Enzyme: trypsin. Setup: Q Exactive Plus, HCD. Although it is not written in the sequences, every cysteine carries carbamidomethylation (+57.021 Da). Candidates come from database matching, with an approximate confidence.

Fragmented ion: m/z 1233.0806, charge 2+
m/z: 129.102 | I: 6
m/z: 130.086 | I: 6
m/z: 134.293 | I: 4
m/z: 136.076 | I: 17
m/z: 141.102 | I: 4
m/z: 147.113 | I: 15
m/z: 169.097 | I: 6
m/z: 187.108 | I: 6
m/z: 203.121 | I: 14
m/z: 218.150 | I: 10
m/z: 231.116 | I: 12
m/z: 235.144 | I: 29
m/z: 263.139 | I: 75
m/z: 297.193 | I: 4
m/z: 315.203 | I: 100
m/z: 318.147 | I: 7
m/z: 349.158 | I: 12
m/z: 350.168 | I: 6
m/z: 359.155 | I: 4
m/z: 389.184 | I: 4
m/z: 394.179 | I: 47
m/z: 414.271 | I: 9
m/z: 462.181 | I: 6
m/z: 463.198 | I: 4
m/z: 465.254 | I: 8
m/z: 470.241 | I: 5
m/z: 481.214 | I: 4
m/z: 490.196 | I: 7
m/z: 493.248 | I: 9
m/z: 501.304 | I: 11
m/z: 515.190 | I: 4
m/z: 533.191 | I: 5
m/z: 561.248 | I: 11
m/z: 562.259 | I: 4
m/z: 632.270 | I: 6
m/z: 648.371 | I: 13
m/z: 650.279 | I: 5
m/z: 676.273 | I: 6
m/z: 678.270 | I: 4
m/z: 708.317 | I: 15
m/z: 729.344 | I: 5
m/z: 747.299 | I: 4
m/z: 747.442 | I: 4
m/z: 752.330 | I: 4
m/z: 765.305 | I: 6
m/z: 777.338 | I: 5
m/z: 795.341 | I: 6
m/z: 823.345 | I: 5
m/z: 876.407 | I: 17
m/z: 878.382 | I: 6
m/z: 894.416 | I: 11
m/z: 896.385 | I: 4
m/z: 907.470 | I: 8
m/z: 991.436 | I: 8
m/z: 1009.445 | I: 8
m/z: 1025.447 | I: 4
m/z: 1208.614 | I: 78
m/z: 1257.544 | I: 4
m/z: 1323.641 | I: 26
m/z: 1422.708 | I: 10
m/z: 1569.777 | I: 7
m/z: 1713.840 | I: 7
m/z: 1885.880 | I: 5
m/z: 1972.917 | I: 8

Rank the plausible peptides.
- YVMVSGDGSFVDPGFCVFSVPAK [99%]

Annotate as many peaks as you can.
129.102 -> y1-H2O, 130.086 -> y1-NH3, 136.076 -> Y immonium, 141.102 -> internal PA-CO, 147.113 -> y1, 169.097 -> internal PA, 187.108 -> internal VS, 203.121 -> internal VM-CO, 218.150 -> y2, 231.116 -> internal VM, 235.144 -> a2, 263.139 -> b2, 297.193 -> y3-H2O, 315.203 -> y3, 318.147 -> internal MVS, 359.155 -> internal VSGD, 394.179 -> b3, 414.271 -> y4, 462.181 -> internal PGFC, 465.254 -> a4, 493.248 -> b4, 501.304 -> y5, 561.248 -> internal PGFCV, 648.371 -> y6, 708.317 -> internal PGFCVF, 747.442 -> y7, 752.330 -> b7, 896.385 -> b9, 907.470 -> y8, 1025.447 -> b10-H2O, 1208.614 -> y11, 1257.544 -> b12, 1323.641 -> y12, 1422.708 -> y13, 1569.777 -> y14, 1713.840 -> y16, 1885.880 -> y18, 1972.917 -> y19

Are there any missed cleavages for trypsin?
None were missed.